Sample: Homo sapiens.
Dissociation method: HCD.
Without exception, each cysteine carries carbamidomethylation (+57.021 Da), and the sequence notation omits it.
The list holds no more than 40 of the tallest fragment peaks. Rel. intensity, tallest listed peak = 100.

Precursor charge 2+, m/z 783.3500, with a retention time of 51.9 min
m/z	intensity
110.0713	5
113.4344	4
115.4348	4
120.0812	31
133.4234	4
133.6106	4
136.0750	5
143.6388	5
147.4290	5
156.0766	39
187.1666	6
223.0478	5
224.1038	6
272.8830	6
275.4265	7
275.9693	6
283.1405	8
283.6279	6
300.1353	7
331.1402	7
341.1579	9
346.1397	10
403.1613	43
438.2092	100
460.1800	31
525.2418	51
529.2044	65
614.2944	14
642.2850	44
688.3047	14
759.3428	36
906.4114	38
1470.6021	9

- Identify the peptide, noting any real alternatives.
  (pyro)-QSFGGSLFAYSPGGAH - 0.99

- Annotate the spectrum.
  156.0766 y1; 341.1579 y4; 438.2092 y5; 525.2418 y6; 688.3047 y7; 759.3428 y8; 906.4114 y9; 346.1397 b3; 403.1613 b4; 460.1800 b5; 529.2044 b6-H2O; 642.2850 b7-H2O; 283.1405 internal-PGGA; 110.0713 imm. H; 120.0812 imm. F; 136.0750 imm. Y

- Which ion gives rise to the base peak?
  The ion y5 gives the peak at m/z 438.2092; it corresponds to the last 5 residues (PGGAH), charge 1+.

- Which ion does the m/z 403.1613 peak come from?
  m/z 403.1613 is assigned as b4, that is, the first 4 residues (QSFG), charge 1+.

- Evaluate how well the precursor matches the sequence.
  Taking 783.3546 as the calculated m/z, the error equals -5.9 ppm.

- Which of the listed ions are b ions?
  b3, b4 and b5.